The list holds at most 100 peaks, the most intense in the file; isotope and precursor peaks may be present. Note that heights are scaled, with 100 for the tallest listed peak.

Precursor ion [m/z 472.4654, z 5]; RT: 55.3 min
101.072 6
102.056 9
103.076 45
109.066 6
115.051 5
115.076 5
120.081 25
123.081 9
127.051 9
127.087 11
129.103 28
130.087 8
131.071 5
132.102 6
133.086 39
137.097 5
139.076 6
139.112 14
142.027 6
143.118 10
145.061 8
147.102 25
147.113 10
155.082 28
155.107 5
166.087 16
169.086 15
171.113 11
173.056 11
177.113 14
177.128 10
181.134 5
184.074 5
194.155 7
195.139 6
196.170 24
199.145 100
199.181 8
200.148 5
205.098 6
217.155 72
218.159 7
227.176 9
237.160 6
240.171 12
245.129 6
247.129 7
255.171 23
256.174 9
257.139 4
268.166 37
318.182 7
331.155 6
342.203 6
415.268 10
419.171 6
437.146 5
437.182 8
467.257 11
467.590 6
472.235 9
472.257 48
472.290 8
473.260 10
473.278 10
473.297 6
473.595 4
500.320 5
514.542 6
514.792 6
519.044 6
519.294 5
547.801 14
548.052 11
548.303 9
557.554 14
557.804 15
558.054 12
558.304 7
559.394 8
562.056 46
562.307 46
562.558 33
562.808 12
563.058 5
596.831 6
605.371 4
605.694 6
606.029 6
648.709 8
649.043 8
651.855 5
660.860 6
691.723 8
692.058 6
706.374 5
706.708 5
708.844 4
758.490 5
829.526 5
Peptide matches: {"LGDEETVRKAMEAVAAQGKVKK": 0.90}
Modifications: none; Formula: C100H176N30O33S; Precursor error: +7.2 ppm; Explained intensity: 12%; Bond coverage: 9 of 21; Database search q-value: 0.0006; Protein: Phosphoglycerate mutase 1 (Pgam1, Q9DBJ1); Precursor neutral mass: 2357.291 Da
Fragment ions: y1-18 at 129.103 | b2 at 171.113 | a2 at 143.118 | y1 at 147.113 | y8^2 at 415.268 | immonium E at 102.056 | y18^3 at 648.709 | y18^3 M+1 at 649.043 | y5 at 559.394 | y1-17 at 130.087 | y19^3 at 691.723 | y17^3 M+1 at 606.029 | y19^3 M+1 at 692.058 | immonium Q at 101.072 | y17^3 at 605.694 | y8 at 829.526 | y7 at 758.490 | y10^2 at 500.320

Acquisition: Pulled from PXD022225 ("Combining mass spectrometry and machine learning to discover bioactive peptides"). This sample is of Mus musculus origin. Sample conditions: material: brain; strain: C57BL/KS; genotype: Lepr db/+; health: lean control; time: age 15 weeks. These are peptides measured without any protease digest. Fragmentation mode: HCD.